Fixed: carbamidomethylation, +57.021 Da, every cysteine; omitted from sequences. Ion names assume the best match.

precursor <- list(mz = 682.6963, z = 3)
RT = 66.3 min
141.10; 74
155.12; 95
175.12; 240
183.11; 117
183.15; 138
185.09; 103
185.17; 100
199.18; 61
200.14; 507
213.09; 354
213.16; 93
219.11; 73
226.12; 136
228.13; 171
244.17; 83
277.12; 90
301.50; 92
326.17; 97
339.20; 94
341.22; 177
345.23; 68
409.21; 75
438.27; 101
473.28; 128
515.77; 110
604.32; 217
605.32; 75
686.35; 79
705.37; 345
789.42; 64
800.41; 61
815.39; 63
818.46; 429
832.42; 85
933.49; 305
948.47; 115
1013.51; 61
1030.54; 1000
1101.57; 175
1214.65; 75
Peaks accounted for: 175.12 is y1+; 345.23 is y3+; 473.28 is y4+; 604.32 is y5+; 705.37 is y6+; 818.46 is y7+; 933.49 is y8+; 1030.54 is y9+; 515.77 is y9++; 1101.57 is y10+; 1214.65 is y11+; 228.13 is b2+; 341.22 is b3+; 832.42 is b8+; 1013.51 is y9-NH3+; 686.35 is b7-NH3+; 815.39 is b8-NH3+; 200.14 is a2+; 185.09 is internal PD-CO; 213.09 is internal PD; 219.11 is internal AF; 277.12 is internal FE; 326.17 is internal PDL
Proposed peptide: NLLGSAFELAPDLTMQAVR, probability 99%
Molecular formula: C90H148N24O28S | Precursor mass error: +2.7 ppm | Cleavages seen: 12 of 18 | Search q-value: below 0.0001 | Neutral mass: 2045.067 Da

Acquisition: Sample source (organism): Streptomyces peucetius subsp. caesius. Proteolytic enzyme: trypsin. Recorded with HCD fragmentation (instrument: Q Exactive HF).